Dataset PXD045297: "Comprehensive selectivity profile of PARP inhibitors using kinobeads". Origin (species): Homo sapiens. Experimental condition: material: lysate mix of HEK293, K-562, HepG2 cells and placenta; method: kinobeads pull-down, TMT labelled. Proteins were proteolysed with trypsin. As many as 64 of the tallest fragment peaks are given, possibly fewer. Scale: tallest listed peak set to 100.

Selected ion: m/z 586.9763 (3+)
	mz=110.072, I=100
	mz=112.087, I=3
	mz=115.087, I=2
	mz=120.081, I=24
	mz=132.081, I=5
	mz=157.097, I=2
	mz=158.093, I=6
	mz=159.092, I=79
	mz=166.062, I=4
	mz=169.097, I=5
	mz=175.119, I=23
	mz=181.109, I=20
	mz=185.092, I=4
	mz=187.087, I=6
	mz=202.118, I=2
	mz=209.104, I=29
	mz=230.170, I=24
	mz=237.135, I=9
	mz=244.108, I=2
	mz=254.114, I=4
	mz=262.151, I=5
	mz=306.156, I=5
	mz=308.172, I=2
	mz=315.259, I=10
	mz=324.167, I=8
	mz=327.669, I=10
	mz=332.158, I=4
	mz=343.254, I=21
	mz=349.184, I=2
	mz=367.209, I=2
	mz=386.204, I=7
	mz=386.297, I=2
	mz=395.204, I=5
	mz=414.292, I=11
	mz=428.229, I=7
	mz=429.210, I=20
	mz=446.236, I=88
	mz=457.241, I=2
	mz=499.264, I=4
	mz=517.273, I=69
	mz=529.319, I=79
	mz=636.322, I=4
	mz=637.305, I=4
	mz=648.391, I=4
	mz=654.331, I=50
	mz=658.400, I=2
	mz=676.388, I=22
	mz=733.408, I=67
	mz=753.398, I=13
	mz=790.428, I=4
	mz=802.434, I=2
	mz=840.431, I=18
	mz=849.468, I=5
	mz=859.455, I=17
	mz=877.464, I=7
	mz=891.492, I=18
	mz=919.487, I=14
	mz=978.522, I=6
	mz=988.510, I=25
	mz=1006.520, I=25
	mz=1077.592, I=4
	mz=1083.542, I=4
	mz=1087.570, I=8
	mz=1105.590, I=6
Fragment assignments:
mz,ion
175.119,y1+ +R
262.151,y2+ +S
349.184,y3+ +S
446.236,y4+ +P
517.273,y5+ +A
654.331,y6+ +H
327.669,y6++
753.398,y7+ +V
840.431,y8+ +S
1083.542,y10+ +GW
343.254,b1+ +[+229.1629]-I
414.292,b2+ +A
529.319,b3+ +D
676.388,b4+ +F
733.408,b5+ +G
919.487,b6+ +W
1006.520,b7+ +S
1105.590,b8+ +V
158.093,y1-NH3+
332.158,y3-NH3+
428.229,y4-H2O+
429.210,y4-NH3+
499.264,y5-H2O+
636.322,y6-H2O+
637.305,y6-NH3+
988.510,b7-H2O+
1087.570,b8-H2O+
315.259,a1+
386.297,a2+
648.391,a4+
891.492,a6+
978.522,a7+
1077.592,a8+
157.097,internal PS-CO
169.097,internal AP
181.109,internal HA-CO
185.092,internal PS
209.104,internal HA
237.135,internal VH
244.108,internal GW
306.156,internal HAP
308.172,internal VHA
324.167,internal SVH
395.204,internal SVHA
110.072,imm H
112.087,imm R-NH3
120.081,imm F
159.092,imm W
230.170,whole tag
First choice: [+229.1629]-IADFGWSVHAPSSR (0.99)
Modifications: a TMT 6/10/11-plex tag on the N-terminus
Chemical formula: C77[13C]4H120N21[15N]O22
Precursor mass error: +1.1 ppm
Share of listed intensity explained: 93%
Backbone bonds with an ion: 13 of 13
Organism: Homo sapiens
Observed mass: 1757.907 Da